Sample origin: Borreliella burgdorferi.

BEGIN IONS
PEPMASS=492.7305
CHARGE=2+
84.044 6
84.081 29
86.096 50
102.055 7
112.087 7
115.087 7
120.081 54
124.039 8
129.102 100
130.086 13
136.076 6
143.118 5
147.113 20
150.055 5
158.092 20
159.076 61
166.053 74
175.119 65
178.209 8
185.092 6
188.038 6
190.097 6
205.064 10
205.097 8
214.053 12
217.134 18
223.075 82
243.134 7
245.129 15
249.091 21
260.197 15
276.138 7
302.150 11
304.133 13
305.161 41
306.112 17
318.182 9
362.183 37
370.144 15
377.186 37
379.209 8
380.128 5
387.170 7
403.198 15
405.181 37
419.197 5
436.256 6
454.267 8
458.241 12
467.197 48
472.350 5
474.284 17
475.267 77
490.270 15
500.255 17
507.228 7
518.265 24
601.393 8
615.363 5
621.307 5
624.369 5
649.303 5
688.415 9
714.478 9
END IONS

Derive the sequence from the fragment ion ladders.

For precursor m/z 492.7305 and charge 2+: neutral mass 983.446 Da.

With water plus a proton (19.018) as the starting point, the y ladder from the C-terminus reads:
y1 166.053: +147.035 = M(+15.99)
y2 223.075: +57.022 = G
y3 370.144: +147.069 = F
y4 467.197: +97.053 = P
Difference between MH+ and the last y ion: 517.26 = a gap, left open

The b ions, taken from the N-terminus, build up from a proton (1.007):
b2 249.091: +248.084 = a gap, perhaps M(+15.99) + T
b3 306.112: +57.021 = G
b4 405.181: +99.069 = V
b5 518.265: +113.084 = L/I

Together the steps give [248.084 Da]GVLPFGM[+15.9949], with each open stretch written as its mass. Mass does not tell L from I, so L stands for either.

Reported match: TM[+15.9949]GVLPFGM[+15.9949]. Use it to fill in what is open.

248.084 Da is TM[+15.9949], whose residues add up to 248.083.
Whole peptide: calculated 983.446 Da, measured 983.446.

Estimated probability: 0.99
Explained peaks:
86.096: immonium L/I
102.055: y1-64
120.081: immonium F
159.076: y2-64
166.053: y1
185.092: b2-64
205.064: y2-18
223.075: y2
249.091: b2
302.150: internal-PFG
304.133: internal-M[+15.9949]GV
306.112: b3
370.144: y3
377.186: a4
387.170: b4-18
403.198: y4-64
405.181: b4
454.267: b5-64
467.197: y4
490.270: a5
500.255: b5-18
518.265: b5